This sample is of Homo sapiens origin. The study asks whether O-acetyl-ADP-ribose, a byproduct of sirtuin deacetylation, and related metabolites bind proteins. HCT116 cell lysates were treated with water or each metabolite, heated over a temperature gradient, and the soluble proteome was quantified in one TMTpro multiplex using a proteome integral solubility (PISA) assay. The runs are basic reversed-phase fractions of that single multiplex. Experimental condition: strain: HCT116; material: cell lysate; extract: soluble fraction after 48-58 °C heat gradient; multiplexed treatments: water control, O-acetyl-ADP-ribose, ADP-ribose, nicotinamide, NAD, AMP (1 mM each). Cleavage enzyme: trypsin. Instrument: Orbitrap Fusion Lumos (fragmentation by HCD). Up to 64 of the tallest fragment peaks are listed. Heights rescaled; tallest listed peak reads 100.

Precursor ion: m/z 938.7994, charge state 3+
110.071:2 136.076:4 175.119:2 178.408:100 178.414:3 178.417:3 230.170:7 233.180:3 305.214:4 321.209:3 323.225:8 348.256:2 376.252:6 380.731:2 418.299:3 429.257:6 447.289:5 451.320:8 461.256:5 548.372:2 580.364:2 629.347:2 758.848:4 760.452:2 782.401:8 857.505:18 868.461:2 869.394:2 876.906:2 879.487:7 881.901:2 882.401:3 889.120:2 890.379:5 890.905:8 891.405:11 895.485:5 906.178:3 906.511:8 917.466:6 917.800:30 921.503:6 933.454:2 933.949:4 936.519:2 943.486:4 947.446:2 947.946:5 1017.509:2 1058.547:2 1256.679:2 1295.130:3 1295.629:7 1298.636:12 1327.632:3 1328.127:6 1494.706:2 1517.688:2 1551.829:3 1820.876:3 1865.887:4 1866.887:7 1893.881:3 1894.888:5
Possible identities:
- [+304.2071]-AAGYDLYSAYDYTIPPM[+15.9949]EK[+304.2071] with a sodium ion in place of a proton (+21.982 Da) (unlocalised) - tentative, 40%
- other - tentative, 60%
Interpreted peaks: imm. Y at 136.076, tag ion at 305.214, a_1 at 348.256, b_1 at 376.252, y_5-CH4SO++ at 429.257, b_2 at 447.289, y_1 at 451.320, y_5++ at 461.256, y_2 at 580.364, y_4-CH4SO at 760.452, b_5 at 782.401, y_5-CH4SO at 857.505, b_6 at 895.485, p-CH4SO+++ at 917.466, y_5 at 921.503, b_7 at 1058.547, a_14 at 1865.887, a_14 iso1 at 1866.887, b_14 at 1893.881, b_14 iso1 at 1894.888